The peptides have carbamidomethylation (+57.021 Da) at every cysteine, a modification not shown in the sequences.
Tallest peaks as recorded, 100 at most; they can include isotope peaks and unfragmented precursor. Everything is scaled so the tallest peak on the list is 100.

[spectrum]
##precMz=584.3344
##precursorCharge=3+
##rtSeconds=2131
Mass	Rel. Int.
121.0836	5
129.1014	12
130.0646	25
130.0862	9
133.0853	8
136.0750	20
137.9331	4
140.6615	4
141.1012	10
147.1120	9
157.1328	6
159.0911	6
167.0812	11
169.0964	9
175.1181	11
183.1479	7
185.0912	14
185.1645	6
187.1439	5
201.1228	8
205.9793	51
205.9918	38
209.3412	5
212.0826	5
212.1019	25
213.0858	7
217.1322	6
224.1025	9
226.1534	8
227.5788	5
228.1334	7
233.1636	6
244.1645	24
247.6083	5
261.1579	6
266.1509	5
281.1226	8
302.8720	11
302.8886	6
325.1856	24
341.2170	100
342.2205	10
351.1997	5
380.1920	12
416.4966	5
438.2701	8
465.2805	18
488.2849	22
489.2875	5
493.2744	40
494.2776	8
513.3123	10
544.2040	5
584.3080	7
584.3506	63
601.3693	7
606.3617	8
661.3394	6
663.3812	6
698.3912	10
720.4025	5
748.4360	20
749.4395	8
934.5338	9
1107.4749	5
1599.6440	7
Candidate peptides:
* PAPNLLGGPSVFIFPPK 0.99
Formula: C86H131N19O20
Theoretical neutral mass: 1749.9818 Da
Precursor mass error: -0.2 ppm
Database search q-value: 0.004
Specificity: one end was not made by the enzyme
Annotation: y1 (147.11); y2 (244.16); y3 (341.22); y4 (488.28); y5 (601.37); y6 (748.44); y8 (934.53); b2 (169.10); b3 (266.15); b4 (380.19); b5 (493.27); b6 (606.36); b7 (663.38); b8 (720.40); y1-H2O (129.10); y1-NH3 (130.09); y2-H2O (226.15); a2 (141.10); a5 (465.28); internal GGP (212.10); internal LGG (228.13); internal PNL (325.19); internal PNLL (438.27); y3 isotope (342.22); y4 isotope (489.29); b5 isotope (494.28); y6 isotope (749.44)

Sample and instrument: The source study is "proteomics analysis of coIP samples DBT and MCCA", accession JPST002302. Sampled organism(s): Mus musculus. Sample details: genotype: wild type; treatment: anti-MCCA antibody pull-down. The digestion used trypsin. Fragmentation: HCD; instrument: Q Exactive.